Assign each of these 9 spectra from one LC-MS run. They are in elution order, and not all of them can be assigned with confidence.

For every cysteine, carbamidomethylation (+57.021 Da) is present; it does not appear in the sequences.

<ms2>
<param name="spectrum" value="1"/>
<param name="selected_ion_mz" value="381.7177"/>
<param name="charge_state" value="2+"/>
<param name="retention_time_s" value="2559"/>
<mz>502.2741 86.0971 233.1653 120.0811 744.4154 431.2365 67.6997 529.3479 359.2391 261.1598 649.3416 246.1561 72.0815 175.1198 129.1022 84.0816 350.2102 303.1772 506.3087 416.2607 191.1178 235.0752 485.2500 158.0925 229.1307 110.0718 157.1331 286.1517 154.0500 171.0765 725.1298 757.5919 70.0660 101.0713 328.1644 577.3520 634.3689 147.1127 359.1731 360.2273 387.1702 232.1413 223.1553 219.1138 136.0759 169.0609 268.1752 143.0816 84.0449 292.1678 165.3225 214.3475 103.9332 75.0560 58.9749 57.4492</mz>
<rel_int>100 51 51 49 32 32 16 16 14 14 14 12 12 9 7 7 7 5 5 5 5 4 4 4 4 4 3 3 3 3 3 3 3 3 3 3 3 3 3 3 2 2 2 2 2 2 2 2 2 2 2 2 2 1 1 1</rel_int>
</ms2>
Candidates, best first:
* LFAGAGAR	95%
Chemical formula: C34H55N11O9
Share of listed intensity explained: 65%
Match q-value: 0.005
Residues whose order the peaks leave open: G4-A5
Ion assignments: 86.0971 is L/I immonium, 120.0811 is F immonium, 158.0925 is y1-NH3, 175.1198 is y1, 191.1178 is internal FA-CO, 219.1138 is internal FA, 229.1307 is y2-NH3, 233.1653 is a2, 246.1561 is y2, 261.1598 is b2, 286.1517 is y3-NH3, 303.1772 is y3, 431.2365 is y5, 485.2500 is y6-NH3, 502.2741 is y6, 649.3416 is y7

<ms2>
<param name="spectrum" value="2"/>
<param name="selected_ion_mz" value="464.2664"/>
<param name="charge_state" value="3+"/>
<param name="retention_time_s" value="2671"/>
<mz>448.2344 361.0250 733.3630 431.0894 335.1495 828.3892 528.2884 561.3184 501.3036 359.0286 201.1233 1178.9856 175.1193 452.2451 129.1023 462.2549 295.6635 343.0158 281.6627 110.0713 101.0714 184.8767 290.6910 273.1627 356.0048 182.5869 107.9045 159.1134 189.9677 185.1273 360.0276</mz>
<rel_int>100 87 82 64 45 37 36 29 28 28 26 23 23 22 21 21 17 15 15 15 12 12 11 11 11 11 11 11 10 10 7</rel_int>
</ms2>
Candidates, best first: unassigned

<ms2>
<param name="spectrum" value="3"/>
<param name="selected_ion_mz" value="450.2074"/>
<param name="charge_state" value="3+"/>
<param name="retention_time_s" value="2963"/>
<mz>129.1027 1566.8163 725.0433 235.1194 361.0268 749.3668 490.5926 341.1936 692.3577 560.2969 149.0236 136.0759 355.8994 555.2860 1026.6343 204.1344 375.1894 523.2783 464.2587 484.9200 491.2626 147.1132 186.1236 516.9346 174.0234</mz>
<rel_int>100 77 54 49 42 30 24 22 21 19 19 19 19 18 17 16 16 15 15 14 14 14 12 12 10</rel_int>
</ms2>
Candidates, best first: no confident match
Several fragments fit a peptide of similar m/z: TKPHVNVGTIGHVDHGK, 4+, precursor 449.74. Ions: 147.1132 is y1, 204.1344 is y2, 341.1936 is y3, 464.2587 is b4, 555.2860 is y5, 749.3668 is y7, 1566.8163 is y15

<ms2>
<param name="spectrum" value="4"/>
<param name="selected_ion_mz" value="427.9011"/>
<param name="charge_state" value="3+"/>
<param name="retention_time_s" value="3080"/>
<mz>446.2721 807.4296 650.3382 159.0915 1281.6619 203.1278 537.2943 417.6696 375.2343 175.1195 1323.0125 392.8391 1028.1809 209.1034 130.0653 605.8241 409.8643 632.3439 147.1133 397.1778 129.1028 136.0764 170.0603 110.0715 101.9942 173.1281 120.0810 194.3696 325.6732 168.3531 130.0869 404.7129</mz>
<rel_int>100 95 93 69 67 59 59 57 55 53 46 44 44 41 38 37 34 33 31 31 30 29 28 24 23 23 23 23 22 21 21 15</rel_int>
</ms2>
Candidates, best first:
* AHRVGEWASLR	85%
* another sequence or form	15%
Chemical formula: C56H88N20O15
Share of listed intensity explained: 43%
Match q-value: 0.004
Residues whose order the peaks leave open: R3-E6, S9-L10
Ion assignments: 110.0715 is H immonium, 159.0915 is W immonium, 175.1195 is y1, 209.1034 is b2, 325.6732 is b6++, 375.2343 is y3, 446.2721 is y4, 537.2943 is y9++, 605.8241 is y10++, 632.3439 is y5, 650.3382 is b6

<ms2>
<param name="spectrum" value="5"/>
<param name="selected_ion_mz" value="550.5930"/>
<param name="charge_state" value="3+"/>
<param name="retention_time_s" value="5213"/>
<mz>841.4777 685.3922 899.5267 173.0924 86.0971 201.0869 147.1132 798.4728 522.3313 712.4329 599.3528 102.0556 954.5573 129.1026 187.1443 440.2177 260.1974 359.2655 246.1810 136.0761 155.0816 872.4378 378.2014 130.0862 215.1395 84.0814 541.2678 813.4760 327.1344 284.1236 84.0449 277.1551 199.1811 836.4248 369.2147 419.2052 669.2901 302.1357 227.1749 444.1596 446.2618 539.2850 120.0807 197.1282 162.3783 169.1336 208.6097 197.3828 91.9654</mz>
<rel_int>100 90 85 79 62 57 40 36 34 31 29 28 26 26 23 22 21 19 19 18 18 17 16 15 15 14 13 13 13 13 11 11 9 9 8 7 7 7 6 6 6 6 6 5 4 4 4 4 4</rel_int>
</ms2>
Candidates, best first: unassigned
Several fragments fit a peptide of similar m/z: AETLYYIVK, 2+, precursor 550.31. Ions: 147.1132 is y1, 201.0869 is b2, 246.1810 is y2, 302.1357 is b3, 359.2655 is y3, 522.3313 is y4, 685.3922 is y5, 798.4728 is y6, 899.5267 is y7

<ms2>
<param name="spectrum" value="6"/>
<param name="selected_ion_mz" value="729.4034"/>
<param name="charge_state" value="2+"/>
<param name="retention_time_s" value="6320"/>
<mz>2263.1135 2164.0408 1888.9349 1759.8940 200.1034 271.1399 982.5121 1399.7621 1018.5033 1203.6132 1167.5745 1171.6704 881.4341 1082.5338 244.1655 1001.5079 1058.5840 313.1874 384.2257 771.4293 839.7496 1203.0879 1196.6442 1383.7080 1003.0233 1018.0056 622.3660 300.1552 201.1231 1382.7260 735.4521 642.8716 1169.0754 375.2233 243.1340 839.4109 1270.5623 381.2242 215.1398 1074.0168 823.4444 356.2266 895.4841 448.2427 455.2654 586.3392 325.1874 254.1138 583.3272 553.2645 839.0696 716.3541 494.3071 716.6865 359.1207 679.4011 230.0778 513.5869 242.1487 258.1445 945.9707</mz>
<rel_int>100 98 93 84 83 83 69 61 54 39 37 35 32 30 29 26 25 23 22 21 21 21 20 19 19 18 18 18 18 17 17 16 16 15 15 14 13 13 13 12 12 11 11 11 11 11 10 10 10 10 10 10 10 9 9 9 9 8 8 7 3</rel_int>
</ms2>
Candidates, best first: no reliable match
Several fragments fit a peptide of similar m/z: AQALQAAVEGNVNHMWTISCLQLHPK, 4+, precursor 729.87. Ions: 200.1034 is b2, 244.1655 is y2, 271.1399 is b3, 381.2242 is y3, 384.2257 is b4, 494.3071 is y4, 622.3660 is y5, 735.4521 is y6, 895.4841 is y7, 982.5121 is y8, 1196.6442 is y10, 1382.7260 is y11, 2164.0408 is y18, 2263.1135 is y19

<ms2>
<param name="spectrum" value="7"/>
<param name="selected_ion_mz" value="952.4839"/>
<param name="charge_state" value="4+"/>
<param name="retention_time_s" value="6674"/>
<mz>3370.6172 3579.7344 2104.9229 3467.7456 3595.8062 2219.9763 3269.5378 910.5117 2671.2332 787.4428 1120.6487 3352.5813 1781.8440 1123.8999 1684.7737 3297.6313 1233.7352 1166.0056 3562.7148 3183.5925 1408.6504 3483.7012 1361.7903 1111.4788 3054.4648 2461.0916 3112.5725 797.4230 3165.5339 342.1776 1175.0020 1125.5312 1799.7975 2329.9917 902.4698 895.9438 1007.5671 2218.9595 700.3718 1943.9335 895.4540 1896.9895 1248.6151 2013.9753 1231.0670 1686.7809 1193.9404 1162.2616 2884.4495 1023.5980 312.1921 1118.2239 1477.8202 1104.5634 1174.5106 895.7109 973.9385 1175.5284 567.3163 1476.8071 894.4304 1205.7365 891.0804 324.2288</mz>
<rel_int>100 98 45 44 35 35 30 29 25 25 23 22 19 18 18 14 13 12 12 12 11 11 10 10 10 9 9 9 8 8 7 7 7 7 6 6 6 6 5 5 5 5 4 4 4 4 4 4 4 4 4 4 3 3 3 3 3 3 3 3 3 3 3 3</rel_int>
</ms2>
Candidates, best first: unknown

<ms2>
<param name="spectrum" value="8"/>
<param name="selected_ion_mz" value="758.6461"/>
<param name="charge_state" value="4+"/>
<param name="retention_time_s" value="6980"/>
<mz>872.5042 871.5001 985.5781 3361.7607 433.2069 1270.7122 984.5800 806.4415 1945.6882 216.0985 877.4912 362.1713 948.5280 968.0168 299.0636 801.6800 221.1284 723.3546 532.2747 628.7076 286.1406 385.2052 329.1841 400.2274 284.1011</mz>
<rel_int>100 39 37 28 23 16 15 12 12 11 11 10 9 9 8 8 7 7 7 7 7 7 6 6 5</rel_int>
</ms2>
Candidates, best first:
* TNLAQLEQAEMDKVNVDLAAAGVAFKER	60%
* another sequence or form	40%
Ion assignments: 216.0985 is b2, 329.1841 is b3, 877.4912 is y8, 948.5280 is y9
Further peaks fit a co-eluting peptide: VFDAVLPLLNTSAR, 2+, precursor 758.43. Ions: 362.1713 is b3, 433.2069 is b4, 532.2747 is b5, 871.5001 is y8, 984.5800 is y9, 1270.7122 is b12

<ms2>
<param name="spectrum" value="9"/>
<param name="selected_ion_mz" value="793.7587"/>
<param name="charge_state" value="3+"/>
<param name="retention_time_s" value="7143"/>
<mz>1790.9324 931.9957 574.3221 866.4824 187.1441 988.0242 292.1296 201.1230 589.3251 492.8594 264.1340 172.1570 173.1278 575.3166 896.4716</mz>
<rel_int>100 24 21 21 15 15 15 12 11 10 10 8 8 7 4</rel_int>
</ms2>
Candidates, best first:
* QYLIAPSILSADFARLGEDTAK	60%
* another sequence or form	40%
Ion assignments: 201.1230 is y2-NH3, 264.1340 is a2, 292.1296 is b2, 589.3251 is b5, 988.0242 is y19++, 1790.9324 is y17

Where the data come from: Derived from Salmonella enterica subsp. enterica serovar Typhimurium str. 14028S. The study examines how Salmonella Typhimurium adapts its proteome to growth outside the host, combining nutrient-rich (LB) or minimal (PCN) medium with growth temperatures from 8 °C to 37 °C. Whole-cell lysates of wild-type cultures at late-log phase were analysed by label-free quantification, with three biological replicates per condition. Each lower temperature was compared with 37 °C in the same medium. Late-log cells lysed in 9.3 M urea; DTT reduction, iodoacetamide alkylation, LysC/trypsin digestion; nano-LC on PepMap C18 (50 cm, 180 min gradient) with Q Exactive Plus, data-dependent MS/MS, label-free quantification. Proteins were subjected to digestion with trypsin.